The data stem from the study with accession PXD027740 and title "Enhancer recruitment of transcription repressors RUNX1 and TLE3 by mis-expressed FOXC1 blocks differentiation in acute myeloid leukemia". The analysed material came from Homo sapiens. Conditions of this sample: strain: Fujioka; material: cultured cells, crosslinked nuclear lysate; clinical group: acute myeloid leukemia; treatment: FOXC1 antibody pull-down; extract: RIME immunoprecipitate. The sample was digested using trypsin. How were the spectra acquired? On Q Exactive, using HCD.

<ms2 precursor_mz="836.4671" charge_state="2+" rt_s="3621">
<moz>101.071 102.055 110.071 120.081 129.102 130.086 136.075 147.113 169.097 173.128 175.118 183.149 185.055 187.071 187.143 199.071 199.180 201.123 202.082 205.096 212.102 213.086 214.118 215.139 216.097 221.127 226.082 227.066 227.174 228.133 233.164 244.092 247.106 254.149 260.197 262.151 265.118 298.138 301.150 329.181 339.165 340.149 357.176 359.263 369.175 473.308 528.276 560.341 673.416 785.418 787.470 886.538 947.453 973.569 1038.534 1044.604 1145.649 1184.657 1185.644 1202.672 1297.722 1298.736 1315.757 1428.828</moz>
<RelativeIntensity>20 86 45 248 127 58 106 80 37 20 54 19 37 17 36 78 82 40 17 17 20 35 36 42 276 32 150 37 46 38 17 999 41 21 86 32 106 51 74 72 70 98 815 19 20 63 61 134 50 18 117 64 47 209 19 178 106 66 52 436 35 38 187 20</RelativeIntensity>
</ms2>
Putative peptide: NELLGTASVNLSNVLK
Reliability: 99%
Molecular formula: C72H126N20O25 | Calculated monoisotopic mass: 1670.9203 Da | Bond coverage: 14 of 15 | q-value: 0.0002 | Taxon: Homo sapiens | Stretches of unproven order: N1-E2
Identified fragments:
244.092 b2+
357.176 b3+
1202.672 y12+
216.097 a2+
973.569 y9+
1315.757 y13+
1044.604 y10+
226.082 b2-H2O+
560.341 y5+
129.102 y1-H2O+
787.470 y7+
1145.649 y11+
340.149 b3-NH3+
102.055 immonium E
260.197 y2+
199.180 internal LL-CO
147.113 y1+
301.150 internal SVN
329.181 a3+
339.165 b3-H2O+
1184.657 y12-H2O+
886.538 y8+
473.308 y4+
130.086 y1-NH3+
1185.644 y12-NH3+
673.416 y6+
227.174 internal LL
201.123 internal LS
228.133 internal NL
1298.736 y13-NH3+
227.066 b2-NH3+
214.118 internal VN
173.128 internal LS-CO
1428.828 y14+
359.263 y3+
202.082 internal SN